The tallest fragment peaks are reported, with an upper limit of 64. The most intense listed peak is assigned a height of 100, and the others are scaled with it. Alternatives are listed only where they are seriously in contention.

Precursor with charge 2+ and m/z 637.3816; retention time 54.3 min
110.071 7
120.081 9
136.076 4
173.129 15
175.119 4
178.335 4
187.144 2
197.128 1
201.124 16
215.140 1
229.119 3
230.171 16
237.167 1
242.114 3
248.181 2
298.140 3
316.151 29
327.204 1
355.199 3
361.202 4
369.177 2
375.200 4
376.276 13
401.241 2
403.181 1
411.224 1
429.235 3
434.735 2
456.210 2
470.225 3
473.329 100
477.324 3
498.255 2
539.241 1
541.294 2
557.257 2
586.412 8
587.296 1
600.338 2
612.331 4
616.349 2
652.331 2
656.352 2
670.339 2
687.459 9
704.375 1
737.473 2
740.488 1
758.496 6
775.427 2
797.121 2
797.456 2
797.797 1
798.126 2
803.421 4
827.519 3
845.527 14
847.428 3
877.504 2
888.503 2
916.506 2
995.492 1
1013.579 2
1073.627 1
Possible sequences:
1. SIDISATIPK[TMT6plex] 99%
Precursor mass error: -0.4 ppm
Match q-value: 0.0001
Residues the ladder does not order: S1-I2
Matched peaks:
a(2)	173.129
int. TI-28	187.144
int. TI-18	197.128
b(2)	201.124
int. TI	215.140
int. ID	229.119
whole tag	230.171
b(3)-18	298.140
b(3)	316.151
y(1)	376.276
a(4)	401.241
b(4)-18	411.224
b(4)	429.235
y(2)	473.329
b(5)-18	498.255
y(3)	586.412
b(6)	587.296
b(7)-18	670.339
y(4)	687.459
y(5)-18	740.488
y(5)	758.496
y(6)-18	827.519
y(6)	845.527
y(8)	1073.627

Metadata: Organism(s): Homo sapiens. Experimental condition: material: cultured cells. Digested with trypsin. Spectra were recorded on Orbitrap Fusion Lumos using HCD fragmentation.